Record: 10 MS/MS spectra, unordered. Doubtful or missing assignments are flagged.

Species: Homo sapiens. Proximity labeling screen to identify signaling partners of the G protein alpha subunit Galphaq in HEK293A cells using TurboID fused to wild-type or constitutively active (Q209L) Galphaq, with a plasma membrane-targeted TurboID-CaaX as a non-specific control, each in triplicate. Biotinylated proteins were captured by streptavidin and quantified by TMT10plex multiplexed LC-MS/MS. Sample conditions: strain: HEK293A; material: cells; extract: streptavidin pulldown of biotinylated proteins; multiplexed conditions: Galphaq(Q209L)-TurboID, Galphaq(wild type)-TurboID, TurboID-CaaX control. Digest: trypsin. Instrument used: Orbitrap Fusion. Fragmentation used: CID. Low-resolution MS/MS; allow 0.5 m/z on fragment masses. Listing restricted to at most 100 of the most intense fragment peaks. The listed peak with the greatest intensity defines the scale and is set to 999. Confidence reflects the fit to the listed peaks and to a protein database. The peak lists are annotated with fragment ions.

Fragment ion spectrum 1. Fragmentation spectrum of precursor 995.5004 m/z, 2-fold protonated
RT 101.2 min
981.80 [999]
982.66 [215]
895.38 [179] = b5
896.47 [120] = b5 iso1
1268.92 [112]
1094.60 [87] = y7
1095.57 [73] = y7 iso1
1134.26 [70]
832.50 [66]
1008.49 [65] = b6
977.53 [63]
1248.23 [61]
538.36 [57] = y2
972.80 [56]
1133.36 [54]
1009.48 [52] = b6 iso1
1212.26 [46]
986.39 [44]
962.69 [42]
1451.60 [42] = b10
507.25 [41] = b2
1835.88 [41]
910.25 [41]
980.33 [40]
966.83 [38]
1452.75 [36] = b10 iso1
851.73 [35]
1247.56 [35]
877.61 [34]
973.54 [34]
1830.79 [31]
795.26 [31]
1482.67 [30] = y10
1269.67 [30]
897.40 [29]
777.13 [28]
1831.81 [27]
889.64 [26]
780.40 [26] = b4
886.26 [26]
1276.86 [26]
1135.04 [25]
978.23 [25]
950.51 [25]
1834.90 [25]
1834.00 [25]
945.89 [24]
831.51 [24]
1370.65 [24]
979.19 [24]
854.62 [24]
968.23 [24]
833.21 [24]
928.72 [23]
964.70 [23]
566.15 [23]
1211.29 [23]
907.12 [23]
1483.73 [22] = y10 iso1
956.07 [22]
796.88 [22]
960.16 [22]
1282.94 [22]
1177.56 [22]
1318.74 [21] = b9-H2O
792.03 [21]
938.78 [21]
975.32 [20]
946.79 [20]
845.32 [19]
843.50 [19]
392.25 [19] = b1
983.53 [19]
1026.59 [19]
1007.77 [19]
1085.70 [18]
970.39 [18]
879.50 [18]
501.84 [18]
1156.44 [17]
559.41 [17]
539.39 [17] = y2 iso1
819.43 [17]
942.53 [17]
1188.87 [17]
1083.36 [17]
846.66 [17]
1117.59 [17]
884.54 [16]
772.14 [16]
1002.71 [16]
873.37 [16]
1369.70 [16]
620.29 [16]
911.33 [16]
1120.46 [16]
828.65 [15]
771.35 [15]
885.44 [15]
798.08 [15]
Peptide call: (+304.21)-SDLC(+57.02)DIPAC(+57.02)DSK(+304.21) as its M+1 isotope (99%)
PTMs: a TMTpro tag on the N-terminus, carbamidomethylation on C4, carbamidomethylation on C9 and a TMTpro tag on K12
Chemical formula: C70[13C]14H139N17[15N]4O29S2
Protein's organism: Homo sapiens

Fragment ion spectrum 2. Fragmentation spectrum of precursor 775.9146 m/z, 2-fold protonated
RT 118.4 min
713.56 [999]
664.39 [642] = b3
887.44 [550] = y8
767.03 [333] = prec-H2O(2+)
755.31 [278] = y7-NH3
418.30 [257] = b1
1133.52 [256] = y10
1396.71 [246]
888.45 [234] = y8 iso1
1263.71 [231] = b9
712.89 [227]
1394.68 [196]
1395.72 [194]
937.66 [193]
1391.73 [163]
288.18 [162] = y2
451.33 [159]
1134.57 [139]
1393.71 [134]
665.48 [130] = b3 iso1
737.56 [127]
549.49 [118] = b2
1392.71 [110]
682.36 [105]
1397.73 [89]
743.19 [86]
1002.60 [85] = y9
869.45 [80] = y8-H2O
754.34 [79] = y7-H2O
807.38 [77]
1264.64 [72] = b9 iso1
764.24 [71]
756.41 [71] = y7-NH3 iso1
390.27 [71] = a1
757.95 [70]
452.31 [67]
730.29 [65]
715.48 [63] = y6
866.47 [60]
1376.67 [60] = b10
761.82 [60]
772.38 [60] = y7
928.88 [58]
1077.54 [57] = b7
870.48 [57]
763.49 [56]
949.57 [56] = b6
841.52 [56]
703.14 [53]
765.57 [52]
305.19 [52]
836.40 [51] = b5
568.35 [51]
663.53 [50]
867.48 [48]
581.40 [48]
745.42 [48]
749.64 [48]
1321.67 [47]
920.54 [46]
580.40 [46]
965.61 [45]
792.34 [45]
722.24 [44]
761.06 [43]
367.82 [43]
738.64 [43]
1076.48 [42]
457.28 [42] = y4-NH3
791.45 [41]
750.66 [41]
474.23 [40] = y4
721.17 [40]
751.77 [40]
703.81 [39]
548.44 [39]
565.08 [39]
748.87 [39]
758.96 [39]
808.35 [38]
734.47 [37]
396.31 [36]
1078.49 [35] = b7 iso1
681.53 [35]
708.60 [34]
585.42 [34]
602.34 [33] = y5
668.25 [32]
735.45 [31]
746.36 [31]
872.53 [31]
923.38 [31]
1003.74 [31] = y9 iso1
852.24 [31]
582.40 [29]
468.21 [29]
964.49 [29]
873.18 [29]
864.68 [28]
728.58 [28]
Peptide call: (+304.21)-IMDN(+0.98)GIQGELR (99%)
PTMs: a TMTpro tag on the N-terminus and deamidation on N4
Chemical formula: C59[13C]7H112N16[15N]2O22S
Protein's organism: Homo sapiens

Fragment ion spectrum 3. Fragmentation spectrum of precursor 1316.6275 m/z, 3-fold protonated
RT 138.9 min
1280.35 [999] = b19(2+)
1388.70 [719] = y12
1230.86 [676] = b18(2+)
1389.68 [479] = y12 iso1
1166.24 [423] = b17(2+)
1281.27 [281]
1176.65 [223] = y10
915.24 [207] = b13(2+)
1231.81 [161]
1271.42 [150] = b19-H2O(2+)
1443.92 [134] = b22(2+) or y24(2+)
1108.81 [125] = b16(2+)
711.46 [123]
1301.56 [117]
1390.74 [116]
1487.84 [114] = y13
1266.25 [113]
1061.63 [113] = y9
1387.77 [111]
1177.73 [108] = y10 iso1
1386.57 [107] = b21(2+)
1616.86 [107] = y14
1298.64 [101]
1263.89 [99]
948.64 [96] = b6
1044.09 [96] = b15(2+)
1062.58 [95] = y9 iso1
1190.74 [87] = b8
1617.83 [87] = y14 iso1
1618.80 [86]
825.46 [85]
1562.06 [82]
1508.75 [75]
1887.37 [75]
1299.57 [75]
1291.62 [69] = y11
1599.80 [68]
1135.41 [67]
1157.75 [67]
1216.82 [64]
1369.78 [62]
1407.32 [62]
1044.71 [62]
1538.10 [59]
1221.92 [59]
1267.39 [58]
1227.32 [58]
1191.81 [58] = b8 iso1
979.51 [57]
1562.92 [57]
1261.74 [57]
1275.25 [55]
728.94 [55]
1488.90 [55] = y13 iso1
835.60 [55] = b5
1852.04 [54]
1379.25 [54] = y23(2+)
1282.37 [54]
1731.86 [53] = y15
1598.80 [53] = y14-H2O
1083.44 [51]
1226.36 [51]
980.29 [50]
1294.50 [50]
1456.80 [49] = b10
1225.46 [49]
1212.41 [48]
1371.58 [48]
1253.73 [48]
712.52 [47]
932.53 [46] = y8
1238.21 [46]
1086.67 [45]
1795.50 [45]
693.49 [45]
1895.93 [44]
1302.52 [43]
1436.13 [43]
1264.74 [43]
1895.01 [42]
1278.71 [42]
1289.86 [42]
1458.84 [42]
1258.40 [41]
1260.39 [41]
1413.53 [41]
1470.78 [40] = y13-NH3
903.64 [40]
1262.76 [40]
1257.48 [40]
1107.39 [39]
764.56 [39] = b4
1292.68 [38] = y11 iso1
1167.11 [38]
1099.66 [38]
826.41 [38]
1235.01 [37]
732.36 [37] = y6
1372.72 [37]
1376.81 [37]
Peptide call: (+304.21)-AFLQAILEHEEQDEEEDEVPDDETVNQMIAR as its M+1 isotope (45%); or (+304.21)-AFLQAILEHEEQ(+0.98)DEEEDEVPDDETVNQMIAR (30%); or anything else (25%)

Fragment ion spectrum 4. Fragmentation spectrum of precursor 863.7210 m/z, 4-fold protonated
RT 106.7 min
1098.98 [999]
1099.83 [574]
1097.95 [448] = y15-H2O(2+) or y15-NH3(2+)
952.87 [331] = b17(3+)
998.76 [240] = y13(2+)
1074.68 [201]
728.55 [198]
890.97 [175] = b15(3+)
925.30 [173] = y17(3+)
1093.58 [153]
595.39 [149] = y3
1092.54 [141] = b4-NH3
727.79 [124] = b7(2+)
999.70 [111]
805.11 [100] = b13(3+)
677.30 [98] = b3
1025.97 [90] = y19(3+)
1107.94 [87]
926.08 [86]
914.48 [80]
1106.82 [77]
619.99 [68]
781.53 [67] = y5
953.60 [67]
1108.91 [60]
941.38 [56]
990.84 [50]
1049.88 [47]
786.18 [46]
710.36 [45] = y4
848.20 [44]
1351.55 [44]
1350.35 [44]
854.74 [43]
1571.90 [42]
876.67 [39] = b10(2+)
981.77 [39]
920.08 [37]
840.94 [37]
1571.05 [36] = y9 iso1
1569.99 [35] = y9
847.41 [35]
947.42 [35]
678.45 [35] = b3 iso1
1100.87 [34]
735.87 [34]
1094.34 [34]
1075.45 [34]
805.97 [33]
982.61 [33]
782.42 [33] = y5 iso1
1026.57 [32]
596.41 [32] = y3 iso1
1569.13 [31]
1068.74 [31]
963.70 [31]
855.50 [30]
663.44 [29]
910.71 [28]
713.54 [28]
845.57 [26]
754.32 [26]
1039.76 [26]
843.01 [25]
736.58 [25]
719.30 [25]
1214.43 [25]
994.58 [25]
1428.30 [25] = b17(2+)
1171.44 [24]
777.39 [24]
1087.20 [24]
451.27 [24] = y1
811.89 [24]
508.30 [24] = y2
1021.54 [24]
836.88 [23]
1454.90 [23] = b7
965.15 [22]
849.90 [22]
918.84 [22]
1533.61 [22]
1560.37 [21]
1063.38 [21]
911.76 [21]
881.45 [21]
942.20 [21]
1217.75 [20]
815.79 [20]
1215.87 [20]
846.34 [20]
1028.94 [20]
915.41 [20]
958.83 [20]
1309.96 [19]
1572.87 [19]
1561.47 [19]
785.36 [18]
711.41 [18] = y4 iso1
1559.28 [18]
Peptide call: (+304.21)-AWDK(+304.21)ESEPAEEVK(+304.21)QEADSGK(+304.21) as its M+2 isotope (98%)
PTMs: a TMTpro tag on the N-terminus, a TMTpro tag on K4, a TMTpro tag on K13 and a TMTpro tag on K20
Chemical formula: C126[13C]28H245N29[15N]8O50
Protein's organism: Homo sapiens

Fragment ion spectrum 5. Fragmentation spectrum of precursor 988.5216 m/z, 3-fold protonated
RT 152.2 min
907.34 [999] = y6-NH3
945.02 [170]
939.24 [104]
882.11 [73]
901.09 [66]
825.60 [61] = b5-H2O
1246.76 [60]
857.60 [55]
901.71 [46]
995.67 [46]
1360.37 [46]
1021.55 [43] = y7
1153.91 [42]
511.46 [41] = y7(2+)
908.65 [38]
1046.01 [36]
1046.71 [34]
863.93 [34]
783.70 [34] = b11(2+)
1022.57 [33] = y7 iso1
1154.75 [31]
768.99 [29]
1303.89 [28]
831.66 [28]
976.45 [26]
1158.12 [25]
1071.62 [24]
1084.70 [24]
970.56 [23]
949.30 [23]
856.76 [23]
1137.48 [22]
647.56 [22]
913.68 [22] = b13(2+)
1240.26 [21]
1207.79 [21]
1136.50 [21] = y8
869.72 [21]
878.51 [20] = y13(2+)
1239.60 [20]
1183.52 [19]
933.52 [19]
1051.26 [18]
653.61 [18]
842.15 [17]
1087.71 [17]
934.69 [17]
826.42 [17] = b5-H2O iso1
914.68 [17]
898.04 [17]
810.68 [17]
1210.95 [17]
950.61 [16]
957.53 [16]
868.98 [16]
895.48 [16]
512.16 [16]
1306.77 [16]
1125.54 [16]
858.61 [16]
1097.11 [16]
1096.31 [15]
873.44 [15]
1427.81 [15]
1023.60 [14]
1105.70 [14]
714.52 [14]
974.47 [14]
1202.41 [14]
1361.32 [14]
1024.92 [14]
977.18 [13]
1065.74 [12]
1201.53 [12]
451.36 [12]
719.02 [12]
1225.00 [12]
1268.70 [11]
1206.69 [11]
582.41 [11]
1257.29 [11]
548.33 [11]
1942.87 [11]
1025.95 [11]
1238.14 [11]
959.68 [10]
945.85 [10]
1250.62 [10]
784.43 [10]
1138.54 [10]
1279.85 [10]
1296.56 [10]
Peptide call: (+304.21)-VNPVEYSIVMEFLDPGGPMMK(+304.21) as its M+2 isotope (65%); or (+304.21)-VN(+0.98)PVEYSIVMEFLDPGGPMMK(+304.21) as its M+1 isotope (15%); or anything else (20%)

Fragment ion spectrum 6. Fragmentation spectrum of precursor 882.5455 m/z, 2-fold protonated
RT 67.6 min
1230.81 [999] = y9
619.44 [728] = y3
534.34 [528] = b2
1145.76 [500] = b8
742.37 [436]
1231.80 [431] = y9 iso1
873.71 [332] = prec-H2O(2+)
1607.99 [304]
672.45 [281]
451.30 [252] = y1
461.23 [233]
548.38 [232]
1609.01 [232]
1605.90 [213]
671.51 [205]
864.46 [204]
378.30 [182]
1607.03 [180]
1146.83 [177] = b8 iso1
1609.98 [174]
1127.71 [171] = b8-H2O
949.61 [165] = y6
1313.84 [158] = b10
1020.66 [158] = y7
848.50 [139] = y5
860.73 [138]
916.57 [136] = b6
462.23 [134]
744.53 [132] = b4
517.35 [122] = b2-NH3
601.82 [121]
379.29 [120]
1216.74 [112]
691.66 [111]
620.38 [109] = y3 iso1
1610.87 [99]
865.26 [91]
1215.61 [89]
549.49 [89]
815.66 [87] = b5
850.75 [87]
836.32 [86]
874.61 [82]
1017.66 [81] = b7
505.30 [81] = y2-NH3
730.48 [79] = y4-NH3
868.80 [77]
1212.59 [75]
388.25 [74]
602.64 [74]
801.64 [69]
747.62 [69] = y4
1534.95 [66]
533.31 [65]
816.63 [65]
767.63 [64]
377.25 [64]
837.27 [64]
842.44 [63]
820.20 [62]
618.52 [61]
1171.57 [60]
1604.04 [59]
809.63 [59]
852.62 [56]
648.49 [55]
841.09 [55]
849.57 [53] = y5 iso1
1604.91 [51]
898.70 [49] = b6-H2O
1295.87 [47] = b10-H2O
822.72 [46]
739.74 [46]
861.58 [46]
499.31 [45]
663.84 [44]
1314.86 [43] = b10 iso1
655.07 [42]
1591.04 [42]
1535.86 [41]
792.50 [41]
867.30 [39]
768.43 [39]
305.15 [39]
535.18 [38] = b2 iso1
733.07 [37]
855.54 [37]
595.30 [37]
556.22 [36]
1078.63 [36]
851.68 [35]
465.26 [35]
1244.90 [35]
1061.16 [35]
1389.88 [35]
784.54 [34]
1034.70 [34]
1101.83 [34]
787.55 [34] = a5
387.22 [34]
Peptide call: TK(+304.21)PLATTQPAK(+304.21) (99%)
PTMs: a TMTpro tag on K2 and a TMTpro tag on K11
Chemical formula: C67[13C]14H140N16[15N]4O22
Protein's organism: Homo sapiens

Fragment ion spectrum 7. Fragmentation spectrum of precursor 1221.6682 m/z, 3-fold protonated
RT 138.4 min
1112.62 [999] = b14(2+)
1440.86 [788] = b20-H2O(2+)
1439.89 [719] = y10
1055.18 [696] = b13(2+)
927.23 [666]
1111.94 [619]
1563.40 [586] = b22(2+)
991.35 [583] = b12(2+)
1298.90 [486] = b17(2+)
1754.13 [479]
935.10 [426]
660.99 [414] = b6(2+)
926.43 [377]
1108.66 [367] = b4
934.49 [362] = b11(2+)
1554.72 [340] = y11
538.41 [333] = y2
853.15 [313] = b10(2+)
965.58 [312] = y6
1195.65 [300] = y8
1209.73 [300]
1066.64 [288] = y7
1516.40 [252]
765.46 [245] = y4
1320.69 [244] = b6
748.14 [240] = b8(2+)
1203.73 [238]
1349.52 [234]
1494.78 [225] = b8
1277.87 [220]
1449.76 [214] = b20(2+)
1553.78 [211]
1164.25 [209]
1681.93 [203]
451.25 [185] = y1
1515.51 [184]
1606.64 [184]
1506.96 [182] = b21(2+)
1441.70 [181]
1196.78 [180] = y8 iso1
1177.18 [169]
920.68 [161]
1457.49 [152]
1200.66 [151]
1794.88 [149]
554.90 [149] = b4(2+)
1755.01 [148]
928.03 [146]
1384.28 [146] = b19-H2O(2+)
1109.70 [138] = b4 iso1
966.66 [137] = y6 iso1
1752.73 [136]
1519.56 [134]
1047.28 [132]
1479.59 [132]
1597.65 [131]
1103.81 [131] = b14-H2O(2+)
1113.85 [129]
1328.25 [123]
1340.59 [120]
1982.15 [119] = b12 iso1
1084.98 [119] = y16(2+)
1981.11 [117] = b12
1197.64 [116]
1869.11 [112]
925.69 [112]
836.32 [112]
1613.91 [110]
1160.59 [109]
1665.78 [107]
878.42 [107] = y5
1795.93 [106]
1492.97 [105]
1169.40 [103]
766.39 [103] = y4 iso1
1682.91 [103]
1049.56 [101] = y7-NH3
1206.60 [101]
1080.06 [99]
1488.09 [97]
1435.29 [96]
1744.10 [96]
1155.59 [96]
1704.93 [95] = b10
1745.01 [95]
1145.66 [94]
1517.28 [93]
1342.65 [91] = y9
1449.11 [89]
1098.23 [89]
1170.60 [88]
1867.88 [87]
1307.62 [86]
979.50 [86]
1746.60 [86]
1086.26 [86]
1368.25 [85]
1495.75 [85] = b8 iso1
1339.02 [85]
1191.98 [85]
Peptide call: (+304.21)-EQNK(+304.21)PDSSPLYIQN(+0.98)PFETSLNISK(+304.21) (75%); or (+304.21)-EQNK(+304.21)PDSSPLYIQ(+0.98)NPFETSLNISK(+304.21) (10%); or anything else (15%)
Protein's organism: Homo sapiens

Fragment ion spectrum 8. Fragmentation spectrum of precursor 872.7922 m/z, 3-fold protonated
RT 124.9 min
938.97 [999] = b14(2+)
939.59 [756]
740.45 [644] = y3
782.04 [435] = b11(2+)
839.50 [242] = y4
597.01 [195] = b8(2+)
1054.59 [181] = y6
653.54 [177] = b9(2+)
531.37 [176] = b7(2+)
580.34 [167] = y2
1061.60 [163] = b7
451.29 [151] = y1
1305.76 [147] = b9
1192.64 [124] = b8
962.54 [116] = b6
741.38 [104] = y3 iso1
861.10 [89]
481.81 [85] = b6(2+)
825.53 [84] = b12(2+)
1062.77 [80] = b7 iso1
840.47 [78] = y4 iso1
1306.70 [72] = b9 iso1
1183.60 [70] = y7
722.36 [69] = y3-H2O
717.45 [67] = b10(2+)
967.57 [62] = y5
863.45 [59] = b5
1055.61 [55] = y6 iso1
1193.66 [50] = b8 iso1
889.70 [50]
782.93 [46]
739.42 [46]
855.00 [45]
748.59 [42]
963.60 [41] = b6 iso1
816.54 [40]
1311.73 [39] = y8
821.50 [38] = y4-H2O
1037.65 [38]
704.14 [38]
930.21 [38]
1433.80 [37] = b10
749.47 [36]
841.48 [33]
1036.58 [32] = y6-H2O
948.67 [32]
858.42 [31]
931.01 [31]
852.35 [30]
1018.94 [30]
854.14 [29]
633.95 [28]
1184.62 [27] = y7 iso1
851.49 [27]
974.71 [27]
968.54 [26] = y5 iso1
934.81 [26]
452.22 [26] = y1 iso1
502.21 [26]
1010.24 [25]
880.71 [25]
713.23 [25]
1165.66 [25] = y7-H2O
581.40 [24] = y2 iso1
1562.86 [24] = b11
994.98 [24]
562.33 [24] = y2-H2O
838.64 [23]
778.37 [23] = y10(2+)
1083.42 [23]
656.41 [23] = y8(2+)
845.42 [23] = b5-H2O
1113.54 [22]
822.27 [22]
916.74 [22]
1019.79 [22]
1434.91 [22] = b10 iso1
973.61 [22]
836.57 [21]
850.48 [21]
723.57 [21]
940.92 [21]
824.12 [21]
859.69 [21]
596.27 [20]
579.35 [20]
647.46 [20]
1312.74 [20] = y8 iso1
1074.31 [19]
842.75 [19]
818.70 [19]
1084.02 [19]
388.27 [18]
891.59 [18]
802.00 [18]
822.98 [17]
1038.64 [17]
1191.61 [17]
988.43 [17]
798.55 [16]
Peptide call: (+304.21)-ETDVNVVMLQESQVC(+57.02)EK(+304.21) (99%)
PTMs: a TMTpro tag on the N-terminus, carbamidomethylation on C15 and a TMTpro tag on K17
Chemical formula: C98[13C]14H188N24[15N]4O38S2
Protein's organism: Homo sapiens

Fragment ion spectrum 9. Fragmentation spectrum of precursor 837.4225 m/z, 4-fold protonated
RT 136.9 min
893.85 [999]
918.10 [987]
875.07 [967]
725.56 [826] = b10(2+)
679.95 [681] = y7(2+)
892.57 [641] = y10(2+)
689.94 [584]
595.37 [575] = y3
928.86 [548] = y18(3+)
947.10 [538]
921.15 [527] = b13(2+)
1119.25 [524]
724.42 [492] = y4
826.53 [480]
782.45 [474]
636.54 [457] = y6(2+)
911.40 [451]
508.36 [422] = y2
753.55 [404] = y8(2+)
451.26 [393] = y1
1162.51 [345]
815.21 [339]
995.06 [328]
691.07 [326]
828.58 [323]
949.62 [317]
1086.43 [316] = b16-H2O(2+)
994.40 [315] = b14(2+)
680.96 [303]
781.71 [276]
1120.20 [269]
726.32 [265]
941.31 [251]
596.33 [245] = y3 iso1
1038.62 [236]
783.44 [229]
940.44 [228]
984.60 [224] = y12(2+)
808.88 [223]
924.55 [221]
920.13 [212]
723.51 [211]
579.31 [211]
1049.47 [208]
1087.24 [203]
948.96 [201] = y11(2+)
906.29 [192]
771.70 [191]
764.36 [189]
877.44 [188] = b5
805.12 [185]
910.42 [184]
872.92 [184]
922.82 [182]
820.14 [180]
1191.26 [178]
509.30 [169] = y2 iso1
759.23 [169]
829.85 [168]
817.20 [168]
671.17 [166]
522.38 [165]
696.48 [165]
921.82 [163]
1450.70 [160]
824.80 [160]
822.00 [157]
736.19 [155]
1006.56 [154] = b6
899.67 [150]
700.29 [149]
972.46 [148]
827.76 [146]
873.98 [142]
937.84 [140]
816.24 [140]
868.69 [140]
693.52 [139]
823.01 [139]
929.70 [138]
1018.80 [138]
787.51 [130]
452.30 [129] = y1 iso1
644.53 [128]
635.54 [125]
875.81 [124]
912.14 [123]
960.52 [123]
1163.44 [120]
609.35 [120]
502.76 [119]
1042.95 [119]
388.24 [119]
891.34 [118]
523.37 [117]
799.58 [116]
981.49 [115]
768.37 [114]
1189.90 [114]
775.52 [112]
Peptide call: (+304.21)-AEGEWEDQEALDYFSDK(+304.21)ESGK(+304.21) as its M+1 isotope (90%); or (+304.21)-AEGEWEDQ(+0.98)EALDYFSDK(+304.21)ESGK(+304.21) (10%)
PTMs: a TMTpro tag on the N-terminus, a TMTpro tag on K17 and a TMTpro tag on K21
Chemical formula: C129[13C]21H224N28[15N]6O51
Protein's organism: Homo sapiens

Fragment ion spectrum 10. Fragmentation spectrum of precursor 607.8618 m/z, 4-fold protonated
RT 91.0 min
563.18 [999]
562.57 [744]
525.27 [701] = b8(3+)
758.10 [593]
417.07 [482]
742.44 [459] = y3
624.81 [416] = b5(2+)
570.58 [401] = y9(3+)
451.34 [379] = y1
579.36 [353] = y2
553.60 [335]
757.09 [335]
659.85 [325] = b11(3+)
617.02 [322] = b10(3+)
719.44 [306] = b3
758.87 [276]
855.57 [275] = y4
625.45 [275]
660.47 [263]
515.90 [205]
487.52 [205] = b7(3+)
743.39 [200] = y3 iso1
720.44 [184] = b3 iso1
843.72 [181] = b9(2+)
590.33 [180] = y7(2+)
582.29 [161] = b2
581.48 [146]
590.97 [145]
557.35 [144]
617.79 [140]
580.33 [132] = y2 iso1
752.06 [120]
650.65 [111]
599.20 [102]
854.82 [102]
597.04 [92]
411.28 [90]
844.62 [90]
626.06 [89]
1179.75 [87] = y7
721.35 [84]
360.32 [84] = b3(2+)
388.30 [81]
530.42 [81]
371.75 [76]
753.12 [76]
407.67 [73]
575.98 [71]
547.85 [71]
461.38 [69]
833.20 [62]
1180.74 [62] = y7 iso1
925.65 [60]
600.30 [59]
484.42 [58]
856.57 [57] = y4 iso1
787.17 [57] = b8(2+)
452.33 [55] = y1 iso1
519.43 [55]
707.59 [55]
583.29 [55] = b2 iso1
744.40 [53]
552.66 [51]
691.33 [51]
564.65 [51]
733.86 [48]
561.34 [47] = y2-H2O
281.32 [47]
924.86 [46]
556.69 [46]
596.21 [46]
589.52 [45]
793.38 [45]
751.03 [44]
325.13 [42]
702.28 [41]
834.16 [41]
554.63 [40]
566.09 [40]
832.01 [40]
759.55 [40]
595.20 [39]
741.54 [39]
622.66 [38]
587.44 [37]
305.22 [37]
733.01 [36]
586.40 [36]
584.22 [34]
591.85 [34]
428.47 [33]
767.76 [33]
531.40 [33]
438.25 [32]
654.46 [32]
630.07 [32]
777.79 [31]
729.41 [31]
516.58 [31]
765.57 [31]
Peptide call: (+304.21)-YNHPK(+304.21)PNLLYQK(+304.21) as its M+1 isotope (65%); or (+304.21)-YNHPK(+304.21)PN(+0.98)LLYQK(+304.21) (15%); or (+304.21)-YN(+0.98)HPK(+304.21)PNLLYQK(+304.21) (5%)
Protein's organism: Homo sapiens